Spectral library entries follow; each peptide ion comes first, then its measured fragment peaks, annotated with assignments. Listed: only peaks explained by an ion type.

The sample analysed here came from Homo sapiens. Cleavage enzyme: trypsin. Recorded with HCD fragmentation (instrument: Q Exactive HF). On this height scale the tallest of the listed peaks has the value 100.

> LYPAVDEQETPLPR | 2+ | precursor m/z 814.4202
102.06,"4.0" [Imm-E]; 136.08,"100.0" [Imm-Y]; 175.12,"3.7" [y1]; 249.16,"41.5" [a2]; 268.16,"9.0" [int PAV]; 272.17,"8.1" [y2]; 277.15,"13.0" [b2]; 482.31,"8.9" [y4]; 583.36,"6.1" [y5]; 667.84,"3.2" [y12-NH3(2+)]
676.35,"22.1" [y12(2+)]; 712.40,"4.2" [y6]; 840.46,"5.8" [y7]; 969.48,"8.3" [y8]; 1084.53,"12.6" [y9]; 1183.59,"7.6" [y10]; 1254.62,"4.2" [y11]; 1351.68,"8.4" [y12]
Confidence: 0.99

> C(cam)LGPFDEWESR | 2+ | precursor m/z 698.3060
102.06,"18.0" [Imm-E]; 120.08,"91.2" [Imm-F]; 133.04,"14.5" [a1]; 175.12,"20.8" [y1]; 246.13,"100.0" [a2]; 262.15,"14.5" [y2]; 268.17,"11.3" [int LGP]; 274.12,"21.0" [b2]; 331.14,"23.4" [b3]; 533.23,"13.3" [y8(2+)]
577.27,"9.7" [y4]; 706.32,"15.5" [y5]; 821.34,"15.7" [y6]; 1065.46,"21.6" [y8]; 1122.49,"53.8" [y9]
Confidence: 0.99

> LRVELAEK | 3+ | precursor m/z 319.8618
102.06,"37.5" [Imm-E]; 112.09,"7.8" [Imm-R-NH3]; 129.10,"100.0" [y1-H2O]; 130.09,"65.5" [y1-NH3]; 147.11,"97.3" [y1]; 249.65,"7.7" [b4(2+)]; 253.17,"56.6" [b2-NH3]; 258.14,"46.4" [y2-H2O]; 270.19,"49.6" [b2]; 276.16,"22.3" [y2]
341.26,"14.6" [a3]; 347.19,"52.4" [y3]; 369.26,"21.1" [b3]; 385.22,"8.3" [int RVE]; 413.75,"7.9" [y7-H2O(2+)]; 422.75,"13.3" [y7(2+)]; 460.28,"20.3" [y4]; 470.31,"23.0" [a4]; 498.30,"76.6" [b4]; 571.31,"7.7" [y5-H2O]
611.39,"8.2" [b5]
Confidence: 0.99